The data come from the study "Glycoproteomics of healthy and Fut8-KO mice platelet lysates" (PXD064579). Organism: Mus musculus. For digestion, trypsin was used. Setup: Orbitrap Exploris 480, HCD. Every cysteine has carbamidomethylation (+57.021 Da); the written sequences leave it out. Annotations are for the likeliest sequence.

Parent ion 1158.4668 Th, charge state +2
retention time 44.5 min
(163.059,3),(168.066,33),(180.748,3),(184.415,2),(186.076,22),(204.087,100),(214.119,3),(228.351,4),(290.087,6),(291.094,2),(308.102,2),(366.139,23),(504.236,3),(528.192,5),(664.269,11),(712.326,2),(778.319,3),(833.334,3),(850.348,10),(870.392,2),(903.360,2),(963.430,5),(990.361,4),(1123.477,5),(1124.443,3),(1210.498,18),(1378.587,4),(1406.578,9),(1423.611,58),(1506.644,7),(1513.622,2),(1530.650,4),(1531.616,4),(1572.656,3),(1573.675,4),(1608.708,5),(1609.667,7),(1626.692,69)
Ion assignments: 204.087: ox HexNAc, 1626.692: Y1, 1423.611: Y0, 168.066: ox HexNAc-2H2O, 366.139: ox HexHexNAc, 186.076: ox HexNAc-H2O, 1210.498: y9, 664.269: y5, 850.348: y6, 963.430: y7, 1123.477: y8, 528.192: ox Hex2HexNAc, 214.119: b2, 833.334: y6-17, 504.236: y4, 903.360: b7-17
Putative IDs: {"NVSCLWCNENK plus an N-glycan near 892 Da; its composition is open": "90%"}